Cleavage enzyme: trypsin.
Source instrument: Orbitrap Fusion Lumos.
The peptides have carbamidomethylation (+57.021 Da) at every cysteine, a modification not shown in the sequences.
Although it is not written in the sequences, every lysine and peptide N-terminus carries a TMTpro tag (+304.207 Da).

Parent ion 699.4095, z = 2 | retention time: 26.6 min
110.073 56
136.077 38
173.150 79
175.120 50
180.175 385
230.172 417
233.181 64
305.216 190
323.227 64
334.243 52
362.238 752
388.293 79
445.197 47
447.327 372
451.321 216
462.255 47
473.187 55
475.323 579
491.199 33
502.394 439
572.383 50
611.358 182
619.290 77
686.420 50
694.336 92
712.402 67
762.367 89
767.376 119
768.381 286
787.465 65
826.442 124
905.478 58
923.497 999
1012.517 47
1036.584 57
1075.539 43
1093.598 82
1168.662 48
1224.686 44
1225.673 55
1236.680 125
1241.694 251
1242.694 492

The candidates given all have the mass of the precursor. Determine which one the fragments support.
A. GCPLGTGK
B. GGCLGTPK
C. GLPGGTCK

Candidate C. Matched ions (b and y): 3 for A, 3 for B and 12 for C.

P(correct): 99%
Ions assigned: [(305.216, "whole tag"), (334.243, "a1+"), (362.238, "b1+"), (447.327, "a2+"), (451.321, "y1+"), (462.255, "y6++"), (473.187, "internal-PGGTC"), (475.323, "b2+"), (572.383, "b3+"), (611.358, "y2+"), (686.420, "b5+"), (712.402, "y3+"), (787.465, "b6+"), (826.442, "y5+"), (905.478, "y6-H2O+"), (923.497, "y6+"), (1036.584, "y7+")]